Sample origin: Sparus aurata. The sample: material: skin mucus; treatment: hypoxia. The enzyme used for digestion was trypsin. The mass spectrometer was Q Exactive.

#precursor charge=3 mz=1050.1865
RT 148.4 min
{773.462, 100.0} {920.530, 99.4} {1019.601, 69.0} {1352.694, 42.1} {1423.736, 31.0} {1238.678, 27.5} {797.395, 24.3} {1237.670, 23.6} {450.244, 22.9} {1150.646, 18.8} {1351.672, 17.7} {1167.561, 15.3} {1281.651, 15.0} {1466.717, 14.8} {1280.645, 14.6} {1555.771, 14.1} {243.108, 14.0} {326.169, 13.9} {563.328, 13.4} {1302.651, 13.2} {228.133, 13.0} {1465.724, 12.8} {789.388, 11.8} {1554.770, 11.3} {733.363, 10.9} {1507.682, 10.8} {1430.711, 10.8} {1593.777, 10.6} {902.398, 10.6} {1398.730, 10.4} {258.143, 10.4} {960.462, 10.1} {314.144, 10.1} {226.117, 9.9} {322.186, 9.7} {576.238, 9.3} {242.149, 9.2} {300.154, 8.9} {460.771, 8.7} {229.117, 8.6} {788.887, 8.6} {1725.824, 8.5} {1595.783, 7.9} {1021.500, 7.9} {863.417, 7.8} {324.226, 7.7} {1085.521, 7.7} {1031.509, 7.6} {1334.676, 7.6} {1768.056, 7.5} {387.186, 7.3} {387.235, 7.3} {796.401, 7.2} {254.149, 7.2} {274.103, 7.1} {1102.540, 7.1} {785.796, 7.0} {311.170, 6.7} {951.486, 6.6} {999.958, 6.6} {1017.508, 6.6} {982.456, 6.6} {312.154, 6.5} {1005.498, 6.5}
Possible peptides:
1. TVGELNSLHSELANQMADSMVFPLIQFR at M+1 (0.80)
2. anything else (0.20)
Ion assignments: 773.46 = y_6, 920.53 = y_7, 1019.60 = y_8, 1352.69 = y_11, 1423.74 = y_12, 1238.68 = y_10 isotope, 797.40 = b_15(2+), 1237.67 = y_10, 450.24 = y_3, 1150.65 = y_9, 1351.67 = b_13, 1167.56 = b_11, 1281.65 = b_12 isotope, 1466.72 = b_14 isotope, 1280.65 = b_12, 1555.77 = y_13 isotope, 243.11 = internal NQ, 563.33 = y_4, 228.13 = internal LN, 1465.72 = b_14, 789.39 = b_15-NH3(2+) isotope, 1554.77 = y_13, 733.36 = b_14(2+), 1593.78 = b_15, 258.14 = b_3, 314.14 = internal ANQ, 322.19 = y_2, 242.15 = internal IQ, 300.15 = internal GEL, 460.77 = y_7(2+), 788.89 = b_15-NH3(2+), 1021.50 = b_10-NH3, 324.23 = internal PLI, 387.19 = b_4, 387.24 = y_6(2+), 274.10 = internal ADS, 951.49 = b_9